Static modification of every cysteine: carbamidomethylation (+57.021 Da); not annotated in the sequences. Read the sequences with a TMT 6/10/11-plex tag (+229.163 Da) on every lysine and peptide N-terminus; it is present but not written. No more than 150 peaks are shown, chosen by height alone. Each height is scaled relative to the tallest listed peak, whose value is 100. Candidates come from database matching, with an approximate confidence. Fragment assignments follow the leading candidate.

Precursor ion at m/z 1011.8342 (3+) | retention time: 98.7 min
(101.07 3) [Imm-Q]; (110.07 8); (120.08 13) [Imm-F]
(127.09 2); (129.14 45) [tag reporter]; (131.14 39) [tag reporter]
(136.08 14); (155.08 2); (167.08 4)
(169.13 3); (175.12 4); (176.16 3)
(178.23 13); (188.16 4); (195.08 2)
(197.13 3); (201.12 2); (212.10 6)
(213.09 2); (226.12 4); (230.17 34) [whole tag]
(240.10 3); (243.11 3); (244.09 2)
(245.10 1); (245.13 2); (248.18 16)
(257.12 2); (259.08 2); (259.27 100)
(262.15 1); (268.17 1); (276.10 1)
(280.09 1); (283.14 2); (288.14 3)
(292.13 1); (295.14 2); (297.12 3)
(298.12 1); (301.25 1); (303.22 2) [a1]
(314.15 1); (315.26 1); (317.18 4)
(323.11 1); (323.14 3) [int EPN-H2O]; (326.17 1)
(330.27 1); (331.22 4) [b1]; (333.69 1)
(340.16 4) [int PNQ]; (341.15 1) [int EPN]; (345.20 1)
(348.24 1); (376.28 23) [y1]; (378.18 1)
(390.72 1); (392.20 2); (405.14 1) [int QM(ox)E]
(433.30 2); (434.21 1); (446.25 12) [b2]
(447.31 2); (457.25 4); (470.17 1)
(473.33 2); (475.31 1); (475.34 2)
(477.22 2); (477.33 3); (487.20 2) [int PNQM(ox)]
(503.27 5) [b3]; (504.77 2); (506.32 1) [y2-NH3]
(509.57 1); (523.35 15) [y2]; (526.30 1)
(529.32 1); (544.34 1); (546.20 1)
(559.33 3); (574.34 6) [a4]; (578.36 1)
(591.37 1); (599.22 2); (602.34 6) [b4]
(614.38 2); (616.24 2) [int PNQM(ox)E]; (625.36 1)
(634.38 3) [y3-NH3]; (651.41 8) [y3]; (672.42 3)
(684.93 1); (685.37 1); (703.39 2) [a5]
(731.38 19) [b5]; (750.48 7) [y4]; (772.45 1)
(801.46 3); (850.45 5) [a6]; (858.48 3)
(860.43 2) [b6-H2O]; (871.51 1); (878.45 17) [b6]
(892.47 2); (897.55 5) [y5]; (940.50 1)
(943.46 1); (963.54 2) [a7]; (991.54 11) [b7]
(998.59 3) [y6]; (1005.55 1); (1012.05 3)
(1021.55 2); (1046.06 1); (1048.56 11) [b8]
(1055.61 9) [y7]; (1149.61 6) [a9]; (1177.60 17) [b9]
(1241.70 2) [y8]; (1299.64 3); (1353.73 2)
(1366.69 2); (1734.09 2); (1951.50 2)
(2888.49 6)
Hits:
#1 TN(deam)GVEFLGEPNQM(ox)EWGTFVQFK (98%)
PTMs: deamidation on N2 and oxidation on M13; Formula: C133[13C]8H207N29[15N]2O41S; Monoisotopic mass: 3032.4996 Da; Error: -6.2 ppm; Share of listed intensity explained: 52%; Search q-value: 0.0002

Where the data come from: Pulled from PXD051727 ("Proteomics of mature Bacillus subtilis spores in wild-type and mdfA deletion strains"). The origin of the sample is Bacillus subtilis PY79. Cleavage enzyme: trypsin. Which instrument? Orbitrap Fusion.